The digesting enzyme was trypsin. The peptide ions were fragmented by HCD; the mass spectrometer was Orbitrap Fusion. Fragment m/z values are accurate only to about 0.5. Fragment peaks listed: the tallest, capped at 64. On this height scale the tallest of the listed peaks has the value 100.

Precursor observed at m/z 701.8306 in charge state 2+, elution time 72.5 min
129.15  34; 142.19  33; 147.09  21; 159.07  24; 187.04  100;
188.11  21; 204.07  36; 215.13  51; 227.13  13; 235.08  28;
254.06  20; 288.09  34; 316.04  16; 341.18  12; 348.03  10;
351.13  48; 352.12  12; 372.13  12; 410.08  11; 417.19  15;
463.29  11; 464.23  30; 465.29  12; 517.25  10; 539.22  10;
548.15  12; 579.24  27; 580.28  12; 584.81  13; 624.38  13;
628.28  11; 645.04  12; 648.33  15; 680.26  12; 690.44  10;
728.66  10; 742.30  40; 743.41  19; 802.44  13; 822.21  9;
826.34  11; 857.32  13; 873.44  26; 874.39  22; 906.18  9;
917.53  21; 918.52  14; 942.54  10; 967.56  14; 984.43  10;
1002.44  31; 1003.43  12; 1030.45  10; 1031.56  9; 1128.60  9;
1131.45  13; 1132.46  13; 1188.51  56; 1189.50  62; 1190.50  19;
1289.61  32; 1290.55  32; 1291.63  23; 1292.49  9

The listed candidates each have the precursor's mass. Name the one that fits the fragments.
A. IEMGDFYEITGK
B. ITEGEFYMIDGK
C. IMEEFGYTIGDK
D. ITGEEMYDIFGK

The answer is D. Match counts for b and y ions: 6 for A, 8 for B, 3 for C and 14 for D.

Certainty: almost certain, 99%
Annotation:
a2 187.04
y10 1188.51
b2 215.13
y3 351.13
y6 742.30
y2 204.07
y1-H2O 129.15
y11 1289.61
y11 M+1 1290.55
y8 1002.44
y4 464.23
y5 579.24
y7 873.44
y1 147.09
b3-H2O 254.06
y6 M+1 743.41
y9 1131.45
y5 M+1 580.28
y8 M+1 1003.43
y3 M+1 352.12
y4 M+1 465.29
y8-H2O 984.43